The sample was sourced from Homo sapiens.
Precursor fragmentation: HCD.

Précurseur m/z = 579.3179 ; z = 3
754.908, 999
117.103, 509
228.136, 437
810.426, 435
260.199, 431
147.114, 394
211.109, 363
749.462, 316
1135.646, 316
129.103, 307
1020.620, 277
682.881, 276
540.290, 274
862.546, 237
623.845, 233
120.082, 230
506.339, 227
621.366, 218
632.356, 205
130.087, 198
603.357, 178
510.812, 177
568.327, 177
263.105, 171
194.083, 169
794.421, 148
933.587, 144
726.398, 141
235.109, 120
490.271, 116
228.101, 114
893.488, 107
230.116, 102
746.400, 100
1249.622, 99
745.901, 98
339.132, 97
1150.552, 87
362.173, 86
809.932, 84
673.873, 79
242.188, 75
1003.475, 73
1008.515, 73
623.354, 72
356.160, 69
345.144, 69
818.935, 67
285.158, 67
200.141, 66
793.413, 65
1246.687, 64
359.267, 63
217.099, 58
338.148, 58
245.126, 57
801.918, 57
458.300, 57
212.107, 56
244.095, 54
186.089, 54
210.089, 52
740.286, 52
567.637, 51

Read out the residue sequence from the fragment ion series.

The uncharged mass of the precursor at m/z 579.3179 (3+) is 1734.932 Da.

y ladder from the C-terminus, baseline water + proton = 19.018:
y1 147.114: +128.096 = K
y2 260.199: +113.085 = L/I
y3 359.267: +99.068 = V
y4 506.339: +147.072 = F
y5 621.366: +115.027 = D
y6 749.462: +128.096 = K
y7 862.546: +113.084 = L/I
y8 933.587: +71.041 = A
y9 1020.620: +87.033 = S
y10 1135.646: +115.026 = D
From the final y ion to the whole peptide (MH+): 600.29 = an open gap

The b ions, taken from the N-terminus, build up from a proton (1.007):
b2 228.136: +227.129 = possibly A + R, or L/I + N, or Q + V (order not shown)
b3 285.158: +57.022 = G

Given the precursor mass, the b ion at 285.158 and the y ion at 1135.646 break bonds that are 316.14 apart: possibly C(+57.02) + R (order not shown)

What the steps support is <227.129>G<316.14>DSALKDFVLK; they leave the rest open. Leu and Ile weigh the same, so both are written L.

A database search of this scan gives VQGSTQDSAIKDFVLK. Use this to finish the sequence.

227.129 = VQ (calculated 227.127)
316.14 = STQ (calculated 316.138)
Total: 1734.915 Da calculated, 1734.932 Da from the precursor.

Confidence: 99%
Peak annotations: 120.082 is imm F, 129.103 is y1-H2O+, 130.087 is y1-NH3+, 147.114 is y1+, 186.089 is internal QG, 200.141 is a2+, 211.109 is b2-NH3+, 228.136 is b2+, 230.116 is internal TQ, 235.109 is internal DF-CO, 242.188 is y2-H2O+, 244.095 is internal QD, 260.199 is y2+, 263.105 is internal DF, 285.158 is b3+, 345.144 is internal TQD, 359.267 is y3+, 362.173 is internal DFV, 490.271 is internal KDFV, 506.339 is y4+, 510.812 is y9++, 568.327 is y10++, 603.357 is y5-H2O+, 621.366 is y5+, 623.354 is y11-H2O++, 623.845 is y11-NH3++, 632.356 is y11++, 673.873 is y12-H2O++, 682.881 is y12++, 726.398 is y13++, 745.901 is y14-H2O++, 746.400 is y14-NH3++, 749.462 is y6+, 754.908 is y14++, 809.932 is y15-H2O++, 810.426 is y15-NH3++, 818.935 is y15++, 862.546 is y7+, 933.587 is y8+, 1020.620 is y9+, 1135.646 is y10+, 1246.687 is y11-NH3+